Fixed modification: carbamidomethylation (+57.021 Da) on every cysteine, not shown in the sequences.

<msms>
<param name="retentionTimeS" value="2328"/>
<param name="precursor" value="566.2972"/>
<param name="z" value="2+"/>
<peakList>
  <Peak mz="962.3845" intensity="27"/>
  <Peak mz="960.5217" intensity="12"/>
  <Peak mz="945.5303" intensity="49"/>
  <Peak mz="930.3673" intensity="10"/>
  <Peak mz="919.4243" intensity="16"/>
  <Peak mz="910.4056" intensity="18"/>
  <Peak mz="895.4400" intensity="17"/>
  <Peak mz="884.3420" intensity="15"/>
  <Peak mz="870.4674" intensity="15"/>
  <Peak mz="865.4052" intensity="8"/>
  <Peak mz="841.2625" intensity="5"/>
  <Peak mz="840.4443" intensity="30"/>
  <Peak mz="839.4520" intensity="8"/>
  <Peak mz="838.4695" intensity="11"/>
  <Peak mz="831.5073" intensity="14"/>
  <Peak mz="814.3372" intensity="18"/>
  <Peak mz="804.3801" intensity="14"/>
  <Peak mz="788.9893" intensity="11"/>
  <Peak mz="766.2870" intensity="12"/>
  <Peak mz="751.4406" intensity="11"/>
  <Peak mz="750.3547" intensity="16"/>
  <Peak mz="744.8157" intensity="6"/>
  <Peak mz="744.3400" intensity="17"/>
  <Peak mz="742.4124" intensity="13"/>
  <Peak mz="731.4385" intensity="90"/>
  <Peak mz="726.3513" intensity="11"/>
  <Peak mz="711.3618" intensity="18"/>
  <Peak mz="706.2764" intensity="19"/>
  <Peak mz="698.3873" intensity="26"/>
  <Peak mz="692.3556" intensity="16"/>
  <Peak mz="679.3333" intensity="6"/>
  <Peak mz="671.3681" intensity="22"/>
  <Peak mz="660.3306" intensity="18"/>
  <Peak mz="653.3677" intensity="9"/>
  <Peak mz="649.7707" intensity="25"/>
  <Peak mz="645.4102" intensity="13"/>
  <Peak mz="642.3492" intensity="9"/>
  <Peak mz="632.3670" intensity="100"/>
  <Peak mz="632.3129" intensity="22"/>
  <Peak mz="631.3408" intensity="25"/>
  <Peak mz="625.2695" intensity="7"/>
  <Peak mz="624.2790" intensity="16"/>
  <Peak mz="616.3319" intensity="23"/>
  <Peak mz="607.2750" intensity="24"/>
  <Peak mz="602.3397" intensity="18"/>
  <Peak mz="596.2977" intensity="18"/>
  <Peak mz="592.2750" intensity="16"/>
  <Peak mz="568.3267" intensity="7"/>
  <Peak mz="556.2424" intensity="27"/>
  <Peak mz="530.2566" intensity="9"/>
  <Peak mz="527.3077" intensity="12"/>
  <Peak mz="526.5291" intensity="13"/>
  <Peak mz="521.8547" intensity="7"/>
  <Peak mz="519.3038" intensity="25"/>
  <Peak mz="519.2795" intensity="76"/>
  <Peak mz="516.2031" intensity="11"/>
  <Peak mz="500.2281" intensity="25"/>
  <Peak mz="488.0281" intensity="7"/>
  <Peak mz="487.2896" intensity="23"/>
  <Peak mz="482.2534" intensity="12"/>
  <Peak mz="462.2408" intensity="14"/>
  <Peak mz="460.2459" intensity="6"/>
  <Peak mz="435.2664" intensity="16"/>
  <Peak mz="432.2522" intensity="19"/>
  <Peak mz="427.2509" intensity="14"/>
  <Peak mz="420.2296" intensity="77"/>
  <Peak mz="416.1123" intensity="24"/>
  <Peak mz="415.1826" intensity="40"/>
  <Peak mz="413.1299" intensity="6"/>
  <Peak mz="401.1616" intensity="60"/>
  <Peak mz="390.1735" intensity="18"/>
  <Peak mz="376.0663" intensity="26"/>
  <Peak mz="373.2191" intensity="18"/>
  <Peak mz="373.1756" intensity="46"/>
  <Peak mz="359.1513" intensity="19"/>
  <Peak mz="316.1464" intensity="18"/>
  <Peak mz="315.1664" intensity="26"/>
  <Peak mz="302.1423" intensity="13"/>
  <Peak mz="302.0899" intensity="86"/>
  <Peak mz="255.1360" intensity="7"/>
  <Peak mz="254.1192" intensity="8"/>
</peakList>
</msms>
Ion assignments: 432.2522 = y4, 519.2795 = y5 +S, 632.3670 = y6 +I, 731.4385 = y7 +V, 945.5303 = y9 +DV, 302.0899 = b3 +DAD, 401.1616 = b4 +V, 500.2281 = b5 +V, 870.4674 = b9, 302.1423 = y3-17, 427.2509 = int(DVVI)
Peptide: DADVVISIGSR - very high
PTMs: none
Molecular formula: C47H82N14O18
Calculated monoisotopic mass: 1130.5932 Da
Precursor error: -11.7 ppm
Intensity explained: 31%
Cleavages seen: 7 of 10
Order not fixed by the main ion series: D1-A2, I8-G9, S10-R11

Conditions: The sample was digested using trypsin.